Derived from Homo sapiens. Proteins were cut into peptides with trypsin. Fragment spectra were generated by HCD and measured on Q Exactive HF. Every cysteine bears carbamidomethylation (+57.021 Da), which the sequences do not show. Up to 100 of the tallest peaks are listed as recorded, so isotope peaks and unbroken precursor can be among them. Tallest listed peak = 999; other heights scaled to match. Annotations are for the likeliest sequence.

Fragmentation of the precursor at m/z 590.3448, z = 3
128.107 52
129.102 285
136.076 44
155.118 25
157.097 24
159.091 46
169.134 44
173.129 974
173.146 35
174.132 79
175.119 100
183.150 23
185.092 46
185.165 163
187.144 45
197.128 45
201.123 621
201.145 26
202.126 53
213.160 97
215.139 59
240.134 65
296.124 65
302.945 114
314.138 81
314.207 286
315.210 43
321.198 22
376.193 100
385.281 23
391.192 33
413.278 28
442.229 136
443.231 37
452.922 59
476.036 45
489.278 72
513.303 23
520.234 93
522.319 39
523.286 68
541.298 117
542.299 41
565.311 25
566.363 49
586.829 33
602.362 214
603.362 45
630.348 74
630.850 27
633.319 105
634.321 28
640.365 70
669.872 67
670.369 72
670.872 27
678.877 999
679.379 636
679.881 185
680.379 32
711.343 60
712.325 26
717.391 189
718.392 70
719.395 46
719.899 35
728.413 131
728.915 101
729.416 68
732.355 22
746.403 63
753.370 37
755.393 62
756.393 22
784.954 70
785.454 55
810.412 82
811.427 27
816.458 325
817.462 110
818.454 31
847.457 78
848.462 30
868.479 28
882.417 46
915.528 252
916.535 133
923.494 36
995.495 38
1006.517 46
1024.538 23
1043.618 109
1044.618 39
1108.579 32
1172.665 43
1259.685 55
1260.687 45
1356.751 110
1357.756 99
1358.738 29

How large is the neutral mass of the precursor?
That works out to 1768.013 Da: (m/z − 1.00728) × 3.

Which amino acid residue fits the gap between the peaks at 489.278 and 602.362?
Subtraction gives 113.084, which matches the residue mass of leucine or isoleucine (L/I) (113.084).

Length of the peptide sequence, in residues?
Residue count: 16.

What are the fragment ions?
175.12  y1 +R
376.19  y3 +SN
489.28  y4 +L
602.36  y5 +L
717.39  y6 +D
816.46  y7 +V
915.53  y8 +V
1043.62  y9 +K
522.32  y9²⁺
1172.67  y10 +E
586.83  y10²⁺
1259.69  y11 +S
630.35  y11²⁺
1356.75  y12 +P
678.88  y12²⁺
728.41  y13²⁺ +V
784.95  y14²⁺ +I
201.12  b2 +TV
314.21  b3 +I
413.28  b4 +V
513.30  y9-H2O²⁺
669.87  y12-H2O²⁺
670.37  y12-NH3²⁺
173.13  a2
385.28  a4
157.10  internal PS-CO
169.13  internal VP-CO
185.09  internal PS
185.17  internal VI-CO
197.13  internal VP
213.16  internal VI
442.23  internal PSEK
541.30  internal PSEKV
640.37  internal PSEKVV
174.13  a2+i
202.13  b2+i
315.21  b3+i
443.23  internal PSEK+i
542.30  internal PSEKV+i
603.36  y5+i
630.85  y11²⁺+i
670.87  y12-NH3²⁺+i
679.38  y12²⁺+i
679.88  y12²⁺+2i
680.38  y12²⁺+3i
718.39  y6+i
719.40  y6+2i
728.92  y13²⁺+i
729.42  y13²⁺+2i
785.45  y14²⁺+i
817.46  y7+i
916.54  y8+i
1044.62  y9+i
1260.69  y11+i
1357.76  y12+i

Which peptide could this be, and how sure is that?
TVIVPSEKVVDLLSNR - 0.99
Apparently also in the isolation window: GPVREGDVLTLLESER/3 at m/z 590.65, with y3 391.19, y4 520.23, y5 633.32, b7 711.34, y6 746.40, b8 810.41, y7 847.46, b9 923.49, b10 1024.54